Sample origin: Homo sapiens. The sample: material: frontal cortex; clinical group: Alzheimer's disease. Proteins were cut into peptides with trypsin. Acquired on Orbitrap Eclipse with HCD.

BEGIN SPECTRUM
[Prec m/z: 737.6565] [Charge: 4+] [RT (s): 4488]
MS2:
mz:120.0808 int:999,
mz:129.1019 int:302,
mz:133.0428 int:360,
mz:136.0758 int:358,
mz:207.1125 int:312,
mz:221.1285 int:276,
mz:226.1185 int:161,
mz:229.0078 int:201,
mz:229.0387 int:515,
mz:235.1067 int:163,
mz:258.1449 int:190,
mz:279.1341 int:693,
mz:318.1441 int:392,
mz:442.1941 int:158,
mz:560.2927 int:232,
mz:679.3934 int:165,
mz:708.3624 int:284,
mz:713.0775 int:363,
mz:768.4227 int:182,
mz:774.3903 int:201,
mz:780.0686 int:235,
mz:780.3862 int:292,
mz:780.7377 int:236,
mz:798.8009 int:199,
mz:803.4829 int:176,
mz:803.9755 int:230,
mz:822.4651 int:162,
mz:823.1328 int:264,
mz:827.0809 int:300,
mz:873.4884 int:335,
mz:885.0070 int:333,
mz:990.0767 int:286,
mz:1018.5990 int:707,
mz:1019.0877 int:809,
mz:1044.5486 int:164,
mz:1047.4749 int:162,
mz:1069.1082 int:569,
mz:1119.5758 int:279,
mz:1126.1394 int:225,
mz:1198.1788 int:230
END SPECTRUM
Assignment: FSTFAGSITGPLYTHRPPITISSKIQK (confidence 0.90)
Modifications: none
Elemental formula: C136H215N35O38
Theoretical neutral mass: 2946.5967 Da
Bonds covered: 7 of 26
Protein: Neurofilament medium polypeptide (NEFM, P07197)
Residues: 412-438
Species: Homo sapiens
Neutral mass: 2946.597 Da
Order not fixed by the main ion series: F1-S2, T3-F4, G6-I8, P11-L12, Y13-K27
Assignments: 885.01 -> y15++, 990.08 -> y17++ +PL, 1018.60 -> y18++ +G, 679.39 -> y18+++, 1069.11 -> y19++ +T, 713.08 -> y19+++, 798.80 -> y22+++ +GSI, 822.47 -> y23+++ +A, 235.11 -> b2 +FS, 129.10 -> y1-H2O, 258.14 -> y2-NH3, 318.14 -> b3-H2O, 207.11 -> a2, 120.08 -> immonium F, 136.08 -> immonium Y